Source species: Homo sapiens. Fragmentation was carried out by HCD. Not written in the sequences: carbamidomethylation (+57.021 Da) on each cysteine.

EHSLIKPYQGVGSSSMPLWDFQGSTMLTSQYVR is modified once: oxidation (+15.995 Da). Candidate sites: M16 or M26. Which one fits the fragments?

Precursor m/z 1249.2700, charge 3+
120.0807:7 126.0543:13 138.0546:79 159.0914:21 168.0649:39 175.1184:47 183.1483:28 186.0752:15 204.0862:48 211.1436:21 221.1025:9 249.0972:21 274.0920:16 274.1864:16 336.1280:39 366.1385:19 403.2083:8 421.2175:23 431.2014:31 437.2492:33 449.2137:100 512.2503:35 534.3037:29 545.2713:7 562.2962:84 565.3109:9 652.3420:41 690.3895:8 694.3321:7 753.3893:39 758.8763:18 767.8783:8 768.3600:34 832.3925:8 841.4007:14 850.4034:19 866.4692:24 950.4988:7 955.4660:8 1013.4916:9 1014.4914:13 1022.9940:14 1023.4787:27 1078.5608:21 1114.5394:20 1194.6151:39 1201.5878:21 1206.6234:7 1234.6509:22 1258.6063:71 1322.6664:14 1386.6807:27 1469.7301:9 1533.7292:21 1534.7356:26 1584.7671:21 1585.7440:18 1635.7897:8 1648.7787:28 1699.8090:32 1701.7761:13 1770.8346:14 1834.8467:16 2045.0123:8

Modification at M26 explains y11 at 1258.6063, y12 at 1386.6807 and y14 at 1648.7787; modification at M16 does not. The modified residue is M26: EHSLIKPYQGVGSSSMPLWDFQGSTM[Oxidation]LTSQYVR.

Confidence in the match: very strong
Peak identities:
120.0807: imm F
159.0914: imm W
175.1184: y1
183.1483: PL-CO internal
211.1436: PL internal
249.0972: b2-H2O
274.1864: y2
336.1280: b3-H2O
437.2492: y3
449.2137: b4-H2O
512.2503: PLWD internal
545.2713: PYQGV internal
562.2962: b5-H2O
565.3109: y4
652.3420: y5
690.3895: b6-H2O
753.3893: y6
866.4692: y7
950.4988: b8-H2O
1013.4916: y8
1014.4914: y17-NH3^2
1022.9940: y17^2
1078.5608: b9-H2O
1114.5394: y9
1194.6151: y11-CH4SO
1201.5878: y10
1234.6509: b11-H2O
1258.6063: y11
1322.6664: y12-CH4SO
1386.6807: y12
1469.7301: y13-CH4SO
1533.7292: y13
1534.7356: y13 M+1
1584.7671: y14-CH4SO
1648.7787: y14
1770.8346: y15-CH4SO
1834.8467: y15
2045.0123: y17